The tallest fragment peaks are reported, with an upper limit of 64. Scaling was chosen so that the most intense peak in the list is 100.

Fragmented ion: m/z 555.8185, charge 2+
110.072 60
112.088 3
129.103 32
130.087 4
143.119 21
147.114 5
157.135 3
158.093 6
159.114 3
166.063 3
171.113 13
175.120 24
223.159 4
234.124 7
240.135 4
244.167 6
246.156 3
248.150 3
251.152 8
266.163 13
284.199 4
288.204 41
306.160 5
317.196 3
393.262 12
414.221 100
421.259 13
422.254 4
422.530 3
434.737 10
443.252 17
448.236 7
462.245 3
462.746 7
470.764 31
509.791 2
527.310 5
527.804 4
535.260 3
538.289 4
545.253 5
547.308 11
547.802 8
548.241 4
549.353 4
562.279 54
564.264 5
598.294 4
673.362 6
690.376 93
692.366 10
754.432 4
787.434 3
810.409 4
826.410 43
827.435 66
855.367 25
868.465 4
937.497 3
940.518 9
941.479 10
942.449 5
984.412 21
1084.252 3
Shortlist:
1. GLIHKNMAAR	99%
Backbone bonds with an ion: 9 of 9
Protein: Small ribosomal subunit protein bS20 (rpsT, A0A8S0W616)
Protein positions: 64-73
Species: Acididesulfobacillus acetoxydans
Precursor neutral mass: 1109.622 Da
Residues the ladder does not order: none
Annotation:
414.221,y7^2
690.376,y6
827.435,y7
110.072,H immonium
562.279,y5
470.764,y8^2
175.120,y1
143.119,a2
266.163,internal-HK
171.113,b2
421.259,b4
393.262,a4
547.308,precursor-NH3^2
940.518,y8
251.152,internal-IH
448.236,y4
158.093,y1-NH3
545.253,y5-NH3
527.310,y9^2
549.353,b5
284.199,b3
810.409,y7-NH3
223.159,internal-IH-CO
317.196,y3
112.088,R-NH3 immonium
462.245,y8-NH3^2
246.156,y2

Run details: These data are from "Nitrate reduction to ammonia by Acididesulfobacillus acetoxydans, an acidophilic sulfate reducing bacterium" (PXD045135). Organism: Acididesulfobacillus acetoxydans. The sample: strain: DSM 29876; material: cells; medium: anoxic basal medium with glycerol and yeast extract; time: mid-exponential phase; treatment: nitrate as electron acceptor (20 mM nitrate). Digest: trypsin. The mass spectrometer used was Orbitrap Exploris 480, with HCD as the fragmentation method.